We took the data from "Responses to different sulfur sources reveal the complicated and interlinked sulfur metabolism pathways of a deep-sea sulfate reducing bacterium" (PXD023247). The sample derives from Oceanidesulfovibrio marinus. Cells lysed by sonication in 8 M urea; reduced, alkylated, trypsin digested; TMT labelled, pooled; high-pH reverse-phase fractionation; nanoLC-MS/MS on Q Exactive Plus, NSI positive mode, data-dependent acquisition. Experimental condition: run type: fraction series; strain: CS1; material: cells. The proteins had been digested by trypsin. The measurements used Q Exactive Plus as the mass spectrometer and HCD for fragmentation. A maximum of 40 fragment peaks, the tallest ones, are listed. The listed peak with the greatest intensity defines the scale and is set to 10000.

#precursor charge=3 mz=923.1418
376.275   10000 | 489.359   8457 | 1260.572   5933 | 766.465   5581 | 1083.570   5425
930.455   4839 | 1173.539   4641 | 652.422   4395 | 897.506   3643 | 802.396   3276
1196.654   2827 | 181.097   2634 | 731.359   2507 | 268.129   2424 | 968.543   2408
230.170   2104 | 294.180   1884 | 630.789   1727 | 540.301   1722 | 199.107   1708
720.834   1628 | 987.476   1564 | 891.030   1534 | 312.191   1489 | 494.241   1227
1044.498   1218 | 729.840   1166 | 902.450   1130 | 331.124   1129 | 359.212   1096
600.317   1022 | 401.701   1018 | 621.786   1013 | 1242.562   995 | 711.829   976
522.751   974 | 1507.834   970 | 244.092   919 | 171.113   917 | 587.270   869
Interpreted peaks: 376.275 = y(1), 489.359 = y(2), 652.422 = y(3), 766.465 = y(4), 897.506 = y(5), 968.543 = y(6), 1083.570 = y(7), 1196.654 = y(8), 1507.834 = y(11), 359.212 = b(1), 600.317 = b(4), 731.359 = b(5), 802.396 = b(6), 930.455 = b(7), 987.476 = b(8), 1044.498 = b(9), 1173.539 = b(10), 1260.572 = b(11), 1242.562 = b(11)-H2O, 171.113 = internal PT-CO, 181.097 = internal PT-H2O, 199.107 = internal PT, 244.092 = internal GGE, 294.180 = internal PTL-H2O, 312.191 = internal PTL, 331.124 = internal GGES, 540.301 = internal PTLID, 230.170 = intact tag
Match: (+229.16)-EGPSMAQGGESPTLIDAMNYLK(+229.16)
ID confidence: very strong, 99%
Alternative assignments: nothing close
Modified residues: a TMT 6/10/11-plex tag on the N-terminus and a TMT 6/10/11-plex tag on K22; Elemental formula: C114[13C]8H197N27[15N]2O39S2; Mass error: +2.2 ppm; Intensity explained: 84%; Bond coverage: 17 of 21; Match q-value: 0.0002; Protein: Hydantoinase/oxoprolinase family protein (DQK91_07340, A0A6P1ZMB1); Protein positions: 323-344; Precursor neutral mass: 2766.404 Da; Residues whose order the peaks leave open: G2-S4, P12-L14